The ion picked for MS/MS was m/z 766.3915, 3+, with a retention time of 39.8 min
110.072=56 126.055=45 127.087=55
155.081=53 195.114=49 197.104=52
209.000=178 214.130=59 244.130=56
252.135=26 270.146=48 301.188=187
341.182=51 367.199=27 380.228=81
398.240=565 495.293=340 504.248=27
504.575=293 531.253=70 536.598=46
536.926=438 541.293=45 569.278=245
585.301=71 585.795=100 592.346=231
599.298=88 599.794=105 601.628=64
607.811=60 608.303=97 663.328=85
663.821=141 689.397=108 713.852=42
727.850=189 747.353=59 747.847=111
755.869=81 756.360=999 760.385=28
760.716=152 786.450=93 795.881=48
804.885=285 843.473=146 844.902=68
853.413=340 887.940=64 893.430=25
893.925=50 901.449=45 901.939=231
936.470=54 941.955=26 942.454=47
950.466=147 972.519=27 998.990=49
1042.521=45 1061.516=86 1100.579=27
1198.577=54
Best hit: GRPQGPPQ[+0.9840]QGGHQQGPPPPPPGK (confidence 0.40); GRPQGPPQQ[+0.9840]GGHQQGPPPPPPGK (confidence 0.30); GRPQGPPQQGGHQQ[+0.9840]GPPPPPPGK (confidence 0.20); GRPQ[+0.9840]GPPQQGGHQQGPPPPPPGK (confidence 0.10)
Peaks accounted for, taking the likeliest candidate: {"301.188": "y3", "398.240": "y4", "495.293": "y5", "592.346": "y6", "689.397": "y7", "786.450": "y8", "843.473": "y9", "901.449": "y18++", "1042.521": "y21++", "214.130": "b2", "1061.516": "b11", "1198.577": "b12", "599.794": "b12++", "663.821": "b13++", "727.850": "b14++", "756.360": "b15++", "804.885": "b16++", "853.413": "b17++", "901.939": "b18++", "950.466": "b19++", "998.990": "b20++", "380.228": "y4-H2O", "197.104": "b2-NH3", "747.353": "b15-H2O++", "747.847": "b15-NH3++", "795.881": "b16-H2O++", "844.902": "b17-NH3++", "893.430": "b18-NH3++", "941.955": "b19-NH3++", "760.385": "parent-H2O+++", "760.716": "parent-NH3+++", "127.087": "int(GP-CO)", "155.081": "int(GP)", "195.114": "int(PP)", "252.135": "int(GPP)", "110.072": "H immonium", "893.925": "b18-NH3++ isotope", "942.454": "b19-NH3++ isotope"}

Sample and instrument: Taxonomy: Homo sapiens. Recorded for this sample: material: stimulated saliva; extract: LysC and trypsin digest; method: nano-LC C18 reversed phase, Q Exactive HF, top12 DDA HCD. Digestion protease: trypsin. MS2 fragmentation method: HCD.